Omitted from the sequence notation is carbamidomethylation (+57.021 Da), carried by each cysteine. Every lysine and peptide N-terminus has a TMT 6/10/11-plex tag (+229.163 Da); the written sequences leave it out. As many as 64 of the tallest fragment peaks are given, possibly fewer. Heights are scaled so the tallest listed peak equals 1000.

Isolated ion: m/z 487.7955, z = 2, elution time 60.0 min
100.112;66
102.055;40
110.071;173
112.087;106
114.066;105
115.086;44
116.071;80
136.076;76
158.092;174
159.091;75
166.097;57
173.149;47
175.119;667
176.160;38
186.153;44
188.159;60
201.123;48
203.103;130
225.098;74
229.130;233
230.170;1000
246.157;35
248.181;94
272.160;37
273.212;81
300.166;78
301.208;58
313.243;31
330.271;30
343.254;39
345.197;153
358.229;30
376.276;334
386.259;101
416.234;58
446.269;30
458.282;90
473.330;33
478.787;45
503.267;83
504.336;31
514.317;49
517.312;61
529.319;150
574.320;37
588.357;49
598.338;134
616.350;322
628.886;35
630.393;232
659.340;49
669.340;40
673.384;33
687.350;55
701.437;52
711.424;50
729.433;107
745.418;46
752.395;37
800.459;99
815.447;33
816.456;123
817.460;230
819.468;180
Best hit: DLASIAR (99%)
Elemental formula: C39[13C]4H76N11[15N]O13 | Monoisotopic mass: 973.5759 Da | Intensity explained: 53% | Bonds covered: 6 of 6 | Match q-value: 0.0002 | Order not fixed by the main ion series: none
Identified fragments:
100.112;66 ?
102.055;40 ?
110.071;173 ?
112.087;106 Imm-R-17
114.066;105 ?
115.086;44 ?
116.071;80 ?
136.076;76 ?
158.092;174 y1-17
159.091;75 ?
166.097;57 ?
173.149;47 ?
175.119;667 y1
176.160;38 ?
186.153;44 ?
188.159;60 ?
201.123;48 ?
203.103;130 ?
225.098;74 ?
229.130;233 y2-17
230.170;1000 tag ion
246.157;35 y2
248.181;94 ?
272.160;37 int(LAS)
273.212;81 ?
300.166;78 ?
301.208;58 ?
313.243;31 ?
330.271;30 ?
343.254;39 ?
345.197;153 b1
358.229;30 ?
376.276;334 ?
386.259;101 ?
416.234;58 ?
446.269;30 y4
458.282;90 b2
473.330;33 ?
478.787;45 prec-18^2
503.267;83 ?
504.336;31 ?
514.317;49 ?
517.312;61 y5
529.319;150 b3
574.320;37 ?
588.357;49 a4
598.338;134 b4-18
616.350;322 b4
628.886;35 ?
630.393;232 y6
659.340;49 ?
669.340;40 ?
673.384;33 ?
687.350;55 ?
701.437;52 a5
711.424;50 b5-18
729.433;107 b5
745.418;46 ?
752.395;37 ?
800.459;99 ?
815.447;33 ?
816.456;123 ?
817.460;230 ?
819.468;180 ?

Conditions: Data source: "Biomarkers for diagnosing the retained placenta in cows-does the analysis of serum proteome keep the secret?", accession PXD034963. The sample was prepared from Bos taurus. Experimental condition: material: serum; time: 12-24 h after calving; mixed groups: retained placenta and physiologic puerperium samples plus pooled internal standard. Proteins were digested with trypsin. Spectra from Q Exactive.